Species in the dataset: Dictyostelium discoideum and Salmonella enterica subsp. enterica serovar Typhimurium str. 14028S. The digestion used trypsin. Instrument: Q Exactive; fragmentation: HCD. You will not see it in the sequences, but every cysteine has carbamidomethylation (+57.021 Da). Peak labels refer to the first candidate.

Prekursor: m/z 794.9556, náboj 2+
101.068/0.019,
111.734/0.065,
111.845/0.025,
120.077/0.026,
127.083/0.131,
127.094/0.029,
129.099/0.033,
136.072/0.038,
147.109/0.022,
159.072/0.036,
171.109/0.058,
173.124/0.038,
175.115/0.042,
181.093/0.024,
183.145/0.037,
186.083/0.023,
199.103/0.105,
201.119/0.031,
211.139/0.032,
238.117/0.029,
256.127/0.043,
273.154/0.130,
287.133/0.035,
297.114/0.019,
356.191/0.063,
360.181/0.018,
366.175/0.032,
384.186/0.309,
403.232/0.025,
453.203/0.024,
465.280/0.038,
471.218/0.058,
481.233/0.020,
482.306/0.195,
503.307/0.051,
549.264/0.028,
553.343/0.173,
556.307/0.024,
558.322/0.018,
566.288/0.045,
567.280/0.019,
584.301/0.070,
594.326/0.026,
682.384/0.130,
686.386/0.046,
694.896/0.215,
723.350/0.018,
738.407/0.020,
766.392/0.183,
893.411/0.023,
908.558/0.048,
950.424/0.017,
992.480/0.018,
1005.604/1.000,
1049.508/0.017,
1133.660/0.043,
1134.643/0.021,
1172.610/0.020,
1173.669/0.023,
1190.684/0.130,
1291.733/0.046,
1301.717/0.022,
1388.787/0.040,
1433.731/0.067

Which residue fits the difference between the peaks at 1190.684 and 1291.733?
Gap: 101.049 | Match: threonine (T) | Residue mass: 101.048

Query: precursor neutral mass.
1587.897 Da, the result of (m/z minus 1.00728) times 2.

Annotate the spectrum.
[(482.306, "y4"), (553.343, "y5"), (682.384, "y6"), (908.558, "y8"), (1005.604, "y9"), (503.307, "y9++"), (1133.660, "y10"), (1190.684, "y11"), (1291.733, "y12"), (1388.787, "y13"), (694.896, "y13++"), (738.407, "y14++"), (584.301, "b6"), (1301.717, "b13"), (465.280, "y4-NH3"), (1173.669, "y11-NH3"), (686.386, "y13-NH3++"), (566.288, "b6-H2O"), (567.280, "b6-NH3"), (556.307, "a6"), (238.117, "internal PTG-H2O"), (256.127, "internal PTG"), (287.133, "internal TGQ"), (384.186, "internal PTGQ"), (594.326, "internal PTGQPI")]

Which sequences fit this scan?
LSPTGQPIIEAPPIR
Certainty: 0.99
Other contenders: none

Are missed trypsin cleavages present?
None present.

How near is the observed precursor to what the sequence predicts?
Compared with the calculated m/z (794.9565), the error amounts to -1.1 ppm.